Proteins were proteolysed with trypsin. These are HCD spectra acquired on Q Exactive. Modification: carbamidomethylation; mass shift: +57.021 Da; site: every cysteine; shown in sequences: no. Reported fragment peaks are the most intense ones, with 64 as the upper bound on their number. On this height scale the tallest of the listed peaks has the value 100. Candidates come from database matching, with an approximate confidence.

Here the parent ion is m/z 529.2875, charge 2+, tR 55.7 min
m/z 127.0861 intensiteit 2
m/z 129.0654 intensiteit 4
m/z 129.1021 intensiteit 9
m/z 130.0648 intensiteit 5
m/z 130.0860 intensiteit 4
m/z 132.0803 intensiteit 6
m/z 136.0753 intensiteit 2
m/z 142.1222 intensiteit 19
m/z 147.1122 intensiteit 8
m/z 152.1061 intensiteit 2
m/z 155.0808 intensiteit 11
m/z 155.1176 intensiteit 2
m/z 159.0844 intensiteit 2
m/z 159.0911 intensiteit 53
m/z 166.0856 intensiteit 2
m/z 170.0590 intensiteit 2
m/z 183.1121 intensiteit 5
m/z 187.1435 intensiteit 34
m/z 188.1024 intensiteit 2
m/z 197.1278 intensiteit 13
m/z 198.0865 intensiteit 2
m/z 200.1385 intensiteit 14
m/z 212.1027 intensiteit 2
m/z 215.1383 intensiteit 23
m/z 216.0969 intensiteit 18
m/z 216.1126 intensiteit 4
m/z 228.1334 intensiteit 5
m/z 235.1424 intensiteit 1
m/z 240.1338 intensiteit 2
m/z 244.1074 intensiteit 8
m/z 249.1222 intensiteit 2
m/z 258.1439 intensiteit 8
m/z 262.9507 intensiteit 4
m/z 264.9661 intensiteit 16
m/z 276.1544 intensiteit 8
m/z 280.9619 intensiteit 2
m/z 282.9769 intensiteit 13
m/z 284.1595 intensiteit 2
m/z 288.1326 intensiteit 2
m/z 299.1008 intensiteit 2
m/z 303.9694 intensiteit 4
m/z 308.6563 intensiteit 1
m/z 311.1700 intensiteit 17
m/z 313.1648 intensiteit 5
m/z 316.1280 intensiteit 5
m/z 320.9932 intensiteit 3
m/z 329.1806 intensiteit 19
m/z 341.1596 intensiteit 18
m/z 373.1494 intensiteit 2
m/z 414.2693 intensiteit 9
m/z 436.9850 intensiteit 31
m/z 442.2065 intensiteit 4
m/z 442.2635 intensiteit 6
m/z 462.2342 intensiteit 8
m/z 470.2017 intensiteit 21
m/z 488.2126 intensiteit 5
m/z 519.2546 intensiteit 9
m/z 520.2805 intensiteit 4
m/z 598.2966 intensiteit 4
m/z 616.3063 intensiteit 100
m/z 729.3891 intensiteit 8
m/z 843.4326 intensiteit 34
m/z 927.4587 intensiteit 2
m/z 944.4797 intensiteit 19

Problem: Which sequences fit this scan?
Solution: {"ITNIPGWEK": "99%"}

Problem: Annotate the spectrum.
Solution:
y1 147.11
y2 276.15
y3 462.23
y4 519.25
y5 616.31
y5 2+ 308.66
y6 729.39
y7 843.43
y8 944.48
b2 215.14
b3 329.18
b4 442.26
y1-H2O 129.10
y1-NH3 130.09
y2-H2O 258.14
y5-H2O 598.30
y8-NH3 927.46
b2-H2O 197.13
b3-H2O 311.17
a2 187.14
a4 414.27
precursor-H2O 2+ 520.28
int. PG-CO 127.09
int. PG 155.08
int. TN-CO 188.10
int. TN-H2O 198.09
int. NI-CO 200.14
int. TN 216.10
int. GW-CO 216.11
int. NI 228.13
int. GW 244.11
int. WE-CO 288.13
int. WE 316.13
int. PGW 341.16
int. GWE 373.15
int. PGWE 470.20
immonium W 159.09